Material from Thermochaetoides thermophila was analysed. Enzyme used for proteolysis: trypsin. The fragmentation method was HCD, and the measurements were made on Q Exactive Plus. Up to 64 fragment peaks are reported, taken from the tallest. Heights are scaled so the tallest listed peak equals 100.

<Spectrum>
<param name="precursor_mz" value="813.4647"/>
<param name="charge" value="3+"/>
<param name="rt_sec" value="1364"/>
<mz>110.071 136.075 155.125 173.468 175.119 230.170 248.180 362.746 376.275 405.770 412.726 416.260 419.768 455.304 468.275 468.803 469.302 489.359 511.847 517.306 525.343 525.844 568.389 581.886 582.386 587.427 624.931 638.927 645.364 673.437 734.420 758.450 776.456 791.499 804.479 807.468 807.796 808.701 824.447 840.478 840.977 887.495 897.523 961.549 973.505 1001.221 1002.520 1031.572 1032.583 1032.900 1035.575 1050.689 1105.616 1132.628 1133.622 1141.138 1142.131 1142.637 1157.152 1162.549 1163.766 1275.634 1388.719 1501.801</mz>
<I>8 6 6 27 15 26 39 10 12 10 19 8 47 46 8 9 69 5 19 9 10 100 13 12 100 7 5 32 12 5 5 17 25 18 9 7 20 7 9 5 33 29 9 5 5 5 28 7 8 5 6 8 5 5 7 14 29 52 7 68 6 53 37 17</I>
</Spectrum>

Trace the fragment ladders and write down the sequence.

The neutral mass of the precursor (m/z 813.4647, 3+) is 2437.372 Da.

The y-ion series, read from the C-terminus, with a start of 19.018 (water plus a proton):
y1 175.119: +156.101 = R
y ion 416.260: +241.141 = a mass that would fit L/I + Q
y ion 517.306: +101.046 = T
y ion 645.364: +128.058 = Q
y ion 758.450: +113.086 = L/I
y ion 887.495: +129.045 = E
y ion 1002.520: +115.025 = D
y ion 1162.549: +160.029 = C(+57.02)
y ion 1275.634: +113.085 = L/I
y ion 1388.719: +113.085 = L/I
y ion 1501.801: +113.082 = L/I
What is left from the last y ion to MH+: 936.58 = an unread stretch

The b series goes from the N-terminus, and its starting value is a proton (1.007):
b1 587.427: +586.420 = K(+229.16) with the terminal +229.16
b ion 1050.689: +463.262 = an unread stretch
b ion 1163.766: +113.077 = L/I

The complement of y 1501.801 lies 350.16 from b 587.427: an unread stretch

So far the sequence reads [TMT6plex]-K[TMT6plex]{350.16}LLLC[Carbamidomethyl]DELQT{241.141}R, with masses in place of the unread parts. Read L as L or I.

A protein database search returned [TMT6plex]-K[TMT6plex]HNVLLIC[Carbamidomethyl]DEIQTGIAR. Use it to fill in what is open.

350.16 = HNV (calculated 350.170)
241.141 = GIA (calculated 241.143)
Whole peptide: calculated 2437.388 Da, measured 2437.372.

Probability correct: 0.99
Fragment matches: 175.119 y1, 416.260 y4, 517.306 y5, 645.364 y6, 758.450 y7, 887.495 y8, 1002.520 y9, 1162.549 y10, 1275.634 y11, 1388.719 y12, 1501.801 y13, 587.427 b1, 362.746 b2(2+), 419.768 b3(2+), 469.302 b4(2+), 1050.689 b5, 525.844 b5(2+), 1163.766 b6, 582.386 b6(2+), 638.927 b7(2+), 776.456 b9(2+), 840.977 b10(2+), 897.523 b11(2+), 961.549 b12(2+), 1031.572 b14-H2O(2+), 807.468 precursor-H2O(3+), 807.796 precursor-NH3(3+), 110.071 immonium H, 230.170 tag ion